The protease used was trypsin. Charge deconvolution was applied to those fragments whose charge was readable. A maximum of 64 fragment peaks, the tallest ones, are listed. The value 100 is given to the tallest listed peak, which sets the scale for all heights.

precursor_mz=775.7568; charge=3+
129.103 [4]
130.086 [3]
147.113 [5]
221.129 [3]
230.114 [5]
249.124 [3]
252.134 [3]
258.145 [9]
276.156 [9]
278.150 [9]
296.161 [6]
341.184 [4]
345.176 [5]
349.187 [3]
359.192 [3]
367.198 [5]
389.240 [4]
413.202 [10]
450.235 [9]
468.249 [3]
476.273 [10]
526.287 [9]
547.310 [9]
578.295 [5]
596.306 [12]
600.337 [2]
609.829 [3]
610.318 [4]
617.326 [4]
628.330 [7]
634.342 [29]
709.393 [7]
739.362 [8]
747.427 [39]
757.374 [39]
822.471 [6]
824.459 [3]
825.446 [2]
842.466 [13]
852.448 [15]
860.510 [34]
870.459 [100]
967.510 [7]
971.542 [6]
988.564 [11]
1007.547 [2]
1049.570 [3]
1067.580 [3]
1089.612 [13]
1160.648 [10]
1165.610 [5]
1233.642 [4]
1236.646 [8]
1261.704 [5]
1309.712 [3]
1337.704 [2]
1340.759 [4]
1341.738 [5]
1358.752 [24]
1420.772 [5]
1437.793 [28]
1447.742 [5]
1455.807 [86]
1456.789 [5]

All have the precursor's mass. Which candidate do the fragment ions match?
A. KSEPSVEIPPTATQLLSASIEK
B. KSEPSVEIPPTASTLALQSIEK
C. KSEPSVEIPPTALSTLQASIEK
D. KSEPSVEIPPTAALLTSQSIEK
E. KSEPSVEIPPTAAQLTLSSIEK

A - KSEPSVEIPPTATQLLSASIEK.

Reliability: confident, 99%
Annotation:
870.459  b8
1455.807  y14
747.427  y7
757.374  b7
860.510  y8
634.342  y6
1437.793  y14-H2O
1358.752  y13
852.448  b8-H2O
842.466  a8
1089.612  y10
596.306  internal PPTATQ
988.564  y9
476.273  y4
413.202  internal EPSV
1160.648  y11
526.287  internal PSVEI
258.145  y2-H2O
278.150  internal PPT-H2O
547.310  y5
276.156  y2
1236.646  b12
739.362  b7-H2O
967.510  b9
628.330  b6
971.542  y9-NH3
296.161  internal PPT
1447.742  b14-H2O
1341.738  y13-NH3
345.176  b3
1165.610  b11
147.113  y1
367.198  internal PPTA
230.114  internal TQ
1261.704  y12
389.240  y3
610.318  b6-H2O
129.103  y1-H2O
468.249  internal PPTAT
130.086  y1-NH3
359.192  internal LSAS
1337.704  b13
600.337  a6